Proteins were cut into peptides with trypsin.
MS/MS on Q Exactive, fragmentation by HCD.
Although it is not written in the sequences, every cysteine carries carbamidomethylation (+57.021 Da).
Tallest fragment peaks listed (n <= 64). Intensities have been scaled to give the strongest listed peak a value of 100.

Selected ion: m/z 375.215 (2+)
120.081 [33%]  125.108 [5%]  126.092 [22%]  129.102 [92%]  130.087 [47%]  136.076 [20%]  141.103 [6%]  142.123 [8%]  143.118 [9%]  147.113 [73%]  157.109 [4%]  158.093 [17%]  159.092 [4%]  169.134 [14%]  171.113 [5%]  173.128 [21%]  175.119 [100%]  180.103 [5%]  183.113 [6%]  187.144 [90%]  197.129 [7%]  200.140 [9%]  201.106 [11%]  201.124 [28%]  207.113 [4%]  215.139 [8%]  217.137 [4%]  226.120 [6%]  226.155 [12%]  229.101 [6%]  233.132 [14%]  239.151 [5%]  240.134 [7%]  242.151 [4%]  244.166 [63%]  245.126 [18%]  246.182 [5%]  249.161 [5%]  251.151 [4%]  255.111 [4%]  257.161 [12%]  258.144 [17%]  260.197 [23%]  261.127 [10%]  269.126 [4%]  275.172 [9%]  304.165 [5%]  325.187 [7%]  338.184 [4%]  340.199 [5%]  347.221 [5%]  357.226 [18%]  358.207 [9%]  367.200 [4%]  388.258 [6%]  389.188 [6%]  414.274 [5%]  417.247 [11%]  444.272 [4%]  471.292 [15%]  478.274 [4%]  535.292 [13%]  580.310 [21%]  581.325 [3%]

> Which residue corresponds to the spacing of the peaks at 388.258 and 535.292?
The two peaks differ by 147.034; this matches methionine (M) with oxidation, residue mass 147.035.

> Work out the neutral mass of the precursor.
Using (m/z − 1.00728) × 2, the mass is 748.415 Da.

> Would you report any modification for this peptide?
Yes. What should be reported: oxidation on M3.

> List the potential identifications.
TLM[Oxidation]GALK, good

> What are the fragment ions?
147.113 -> y1 +K | 260.197 -> y2 +L | 388.258 -> y4 +GA | 535.292 -> y5 +M[Oxidation] | 215.139 -> b2 +TL | 129.102 -> y1-H2O | 130.087 -> y1-NH3 | 471.292 -> y5-CH4SO | 197.129 -> b2-H2O | 187.144 -> a2 | 242.151 -> int(GAL) | 389.188 -> int(LM[Oxidation]GA)

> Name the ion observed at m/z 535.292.
m/z 535.292 corresponds to y5, i.e. the last 5 residues (MGALK), charge 1+.